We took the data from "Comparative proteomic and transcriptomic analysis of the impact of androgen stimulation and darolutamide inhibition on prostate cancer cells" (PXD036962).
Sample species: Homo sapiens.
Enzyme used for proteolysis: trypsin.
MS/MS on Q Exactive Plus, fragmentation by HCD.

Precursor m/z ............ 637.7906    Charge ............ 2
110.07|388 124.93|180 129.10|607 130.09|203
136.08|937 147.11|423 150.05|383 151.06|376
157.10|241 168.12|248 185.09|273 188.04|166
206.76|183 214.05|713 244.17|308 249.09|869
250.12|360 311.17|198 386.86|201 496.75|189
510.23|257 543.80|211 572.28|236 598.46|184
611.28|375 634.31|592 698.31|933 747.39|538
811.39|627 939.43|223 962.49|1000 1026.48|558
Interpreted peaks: y4 (510.23); y5 (611.28); y6 (698.31); y7 (811.39); y9 (1026.48); b2 (249.09); y6-CH4SO (634.31); y7-CH4SO (747.39); b2-CH4SO (185.09)
Ranked matches:
* TM[Oxidation]SQLSTTM[Oxidation]SR 99%
PTMs: oxidation on M2 and oxidation on M9
Formula: C48H87N15O21S2
Theoretical neutral mass: 1273.5642 Da
Error: +1.9 ppm
Matched intensity: 38%
Backbone bonds with an ion: 5 of 10
From protein: Polycystin-2 (PKD2, Q13563)
Protein positions: 582-592
Species: Homo sapiens
Observed mass: 1273.567 Da
Order not shown by the fragments: T1-M2, S3-Q4, T8-R11